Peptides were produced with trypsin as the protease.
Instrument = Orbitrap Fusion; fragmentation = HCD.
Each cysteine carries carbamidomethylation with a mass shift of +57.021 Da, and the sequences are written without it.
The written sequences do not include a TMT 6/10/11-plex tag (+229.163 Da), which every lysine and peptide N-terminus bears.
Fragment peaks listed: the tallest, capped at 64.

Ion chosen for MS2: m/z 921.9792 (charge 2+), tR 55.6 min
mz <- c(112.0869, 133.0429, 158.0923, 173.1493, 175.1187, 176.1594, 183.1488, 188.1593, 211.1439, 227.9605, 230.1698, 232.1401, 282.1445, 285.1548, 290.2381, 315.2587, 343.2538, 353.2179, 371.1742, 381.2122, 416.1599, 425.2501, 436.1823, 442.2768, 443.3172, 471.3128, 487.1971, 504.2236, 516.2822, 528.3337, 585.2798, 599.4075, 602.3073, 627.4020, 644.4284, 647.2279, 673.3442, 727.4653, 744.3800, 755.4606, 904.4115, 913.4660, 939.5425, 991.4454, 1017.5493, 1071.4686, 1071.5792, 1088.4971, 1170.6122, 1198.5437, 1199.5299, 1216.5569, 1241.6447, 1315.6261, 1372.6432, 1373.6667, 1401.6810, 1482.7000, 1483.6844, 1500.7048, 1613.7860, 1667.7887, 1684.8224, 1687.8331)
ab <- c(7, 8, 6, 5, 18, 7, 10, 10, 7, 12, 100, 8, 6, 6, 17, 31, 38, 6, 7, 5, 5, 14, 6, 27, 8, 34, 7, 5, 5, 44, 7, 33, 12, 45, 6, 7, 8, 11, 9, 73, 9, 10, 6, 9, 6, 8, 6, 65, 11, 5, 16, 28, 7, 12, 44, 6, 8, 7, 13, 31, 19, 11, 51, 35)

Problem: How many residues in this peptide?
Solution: Residue count: 15.

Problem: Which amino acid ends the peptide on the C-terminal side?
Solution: Arginine, written R.

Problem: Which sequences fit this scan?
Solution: LQGVQPSCAACPLGR, firm, 99%

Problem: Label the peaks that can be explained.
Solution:
112.0869,R-NH3 immonium
133.0429,C(cam) immonium
158.0923,y(1)-NH3
175.1187,y(1)
183.1488,internal-PL-CO
211.1439,internal-PL
230.1698,intact tag
232.1401,y(2)
285.1548,internal-QGV
315.2587,a(1)
343.2538,b(1)
371.1742,internal-CPL
416.1599,internal-PSCA
425.2501,y(4)-NH3
442.2768,y(4)
443.3172,a(2)
471.3128,b(2)
487.1971,internal-PSCAA
528.3337,b(3)
585.2798,y(5)-NH3
599.4075,a(4)
602.3073,y(5)
627.4020,b(4)
647.2279,internal-PSCAAC
673.3442,y(6)
727.4653,a(5)
744.3800,y(7)
755.4606,b(5)
904.4115,y(8)
913.4660,precursor-NH3++
939.5425,b(7)
991.4454,y(9)
1071.4686,y(10)-NH3
1088.4971,y(10)
1170.6122,b(9)
1198.5437,y(11)-H2O
1199.5299,y(11)-NH3
1216.5569,y(11)
1241.6447,b(10)
1315.6261,y(12)
1372.6432,y(13)
1401.6810,b(11)
1482.7000,y(14)-H2O
1483.6844,y(14)-NH3
1500.7048,y(14)

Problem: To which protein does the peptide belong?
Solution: Uninflatable, isoform C (uif, E1JHA6), residues 3280 to 3294.

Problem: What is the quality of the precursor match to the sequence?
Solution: The calculated m/z comes out at 921.9794, for an error of -0.3 ppm.

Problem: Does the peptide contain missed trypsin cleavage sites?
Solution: None present.